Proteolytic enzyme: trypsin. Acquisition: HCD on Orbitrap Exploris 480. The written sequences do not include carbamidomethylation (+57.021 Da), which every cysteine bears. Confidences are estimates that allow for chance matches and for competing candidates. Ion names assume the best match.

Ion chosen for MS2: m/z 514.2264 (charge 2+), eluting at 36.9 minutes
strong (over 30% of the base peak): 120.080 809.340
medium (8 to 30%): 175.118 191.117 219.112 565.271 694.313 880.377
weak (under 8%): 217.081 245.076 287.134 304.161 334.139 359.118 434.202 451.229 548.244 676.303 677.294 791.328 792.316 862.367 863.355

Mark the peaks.
120.08 [immonium F], 175.12 [y1], 191.12 [a2], 217.08 [int. DE-CO], 219.11 [b2], 245.08 [int. DE], 287.13 [y2-NH3], 304.16 [y2], 334.14 [b3], 359.12 [int. DEN], 434.20 [y3-NH3], 451.23 [y3], 548.24 [y4-NH3], 565.27 [y4], 676.30 [y5-H2O], 677.29 [y5-NH3], 694.31 [y5], 791.33 [y6-H2O], 792.32 [y6-NH3], 809.34 [y6], 862.37 [y7-H2O], 863.36 [y7-NH3], 880.38 [y7]

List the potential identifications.
FADENFER
Chance of being right: 99%

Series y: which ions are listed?
y1, y2, y3, y4, y5, y6 and y7.